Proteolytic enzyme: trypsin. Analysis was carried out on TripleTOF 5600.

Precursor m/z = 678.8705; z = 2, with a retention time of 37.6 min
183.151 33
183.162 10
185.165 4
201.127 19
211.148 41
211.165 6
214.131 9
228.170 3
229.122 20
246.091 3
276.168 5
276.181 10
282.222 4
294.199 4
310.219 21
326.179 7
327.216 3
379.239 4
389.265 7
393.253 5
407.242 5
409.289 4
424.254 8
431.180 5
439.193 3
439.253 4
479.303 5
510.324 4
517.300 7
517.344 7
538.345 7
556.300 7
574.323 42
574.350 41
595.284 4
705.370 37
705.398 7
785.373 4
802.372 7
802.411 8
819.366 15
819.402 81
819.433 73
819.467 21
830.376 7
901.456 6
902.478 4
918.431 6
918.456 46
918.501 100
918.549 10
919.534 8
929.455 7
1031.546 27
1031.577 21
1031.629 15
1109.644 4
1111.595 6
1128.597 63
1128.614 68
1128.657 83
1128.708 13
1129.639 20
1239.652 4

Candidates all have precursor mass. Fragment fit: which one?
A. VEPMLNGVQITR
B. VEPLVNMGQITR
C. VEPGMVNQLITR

VEPLVNMGQITR, option B.

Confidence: confident, 99%
Peaks accounted for: 201.127 a2, 229.122 b2, 276.168 y2, 310.219 internal PLV, 326.179 b3, 389.265 y3, 424.254 internal PLVN, 439.253 b4, 510.324 a5, 517.300 y4, 538.345 b5, 556.300 y5-H2O, 574.323 y5, 705.370 y6, 802.372 y7-NH3, 819.402 y7, 901.456 y8-NH3, 918.501 y8, 1031.577 y9, 1111.595 y10-NH3, 1128.614 y10, 1239.652 y11-H2O